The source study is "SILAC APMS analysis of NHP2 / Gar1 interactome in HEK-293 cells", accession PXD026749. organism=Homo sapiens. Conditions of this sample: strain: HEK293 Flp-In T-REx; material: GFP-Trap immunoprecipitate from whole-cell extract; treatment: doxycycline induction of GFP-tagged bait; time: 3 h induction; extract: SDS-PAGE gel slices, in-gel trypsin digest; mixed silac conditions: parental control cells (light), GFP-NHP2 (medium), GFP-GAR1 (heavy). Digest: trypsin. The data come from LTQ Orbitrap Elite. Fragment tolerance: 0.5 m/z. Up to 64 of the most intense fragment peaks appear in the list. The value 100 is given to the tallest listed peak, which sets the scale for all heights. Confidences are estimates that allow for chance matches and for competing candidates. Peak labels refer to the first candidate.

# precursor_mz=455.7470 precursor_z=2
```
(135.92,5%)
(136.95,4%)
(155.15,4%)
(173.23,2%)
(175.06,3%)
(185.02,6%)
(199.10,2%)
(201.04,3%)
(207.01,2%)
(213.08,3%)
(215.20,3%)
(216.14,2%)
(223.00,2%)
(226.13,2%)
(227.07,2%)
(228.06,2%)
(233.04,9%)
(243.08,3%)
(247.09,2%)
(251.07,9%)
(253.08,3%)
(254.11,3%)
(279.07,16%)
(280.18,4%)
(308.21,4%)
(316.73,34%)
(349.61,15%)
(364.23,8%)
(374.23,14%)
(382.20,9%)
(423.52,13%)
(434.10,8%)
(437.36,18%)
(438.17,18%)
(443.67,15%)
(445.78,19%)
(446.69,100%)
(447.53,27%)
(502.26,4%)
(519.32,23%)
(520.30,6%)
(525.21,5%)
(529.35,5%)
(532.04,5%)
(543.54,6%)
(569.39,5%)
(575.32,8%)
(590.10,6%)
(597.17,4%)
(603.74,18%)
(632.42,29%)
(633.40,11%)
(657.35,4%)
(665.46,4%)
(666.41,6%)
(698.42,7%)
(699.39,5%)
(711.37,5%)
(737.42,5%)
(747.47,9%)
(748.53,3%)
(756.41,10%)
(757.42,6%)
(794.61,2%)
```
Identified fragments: 446.69 is precursor-H2O++, 316.73 is y5++, 632.42 is y5, 519.32 is y4, 279.07 is b2, 374.23 is b3-H2O, 633.40 is y5 isotope, 756.41 is b6, 747.47 is y6, 251.07 is a2, 382.20 is y3, 757.42 is b6 isotope, 520.30 is y4 isotope, 529.35 is b4, 657.35 is b5, 155.15 is y1, 502.26 is y4-NH3, 748.53 is y6 isotope, 254.11 is y2
Best candidate: YDLHQVK[+8.0142], probability 99%
Mods: a heavy SILAC label on K7 | Formula: C35[13C]6H63N9[15N]2O12 | Calculated mass: 909.4800 Da | Error: -0.6 ppm | Share of listed intensity explained: 50% | Bonds covered: 6 of 6 | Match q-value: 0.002 | Protein match: Myb-binding protein 1A (MYBBP1A, Q9BQG0) | Observed mass: 909.479 Da | Residues the ladder does not order: none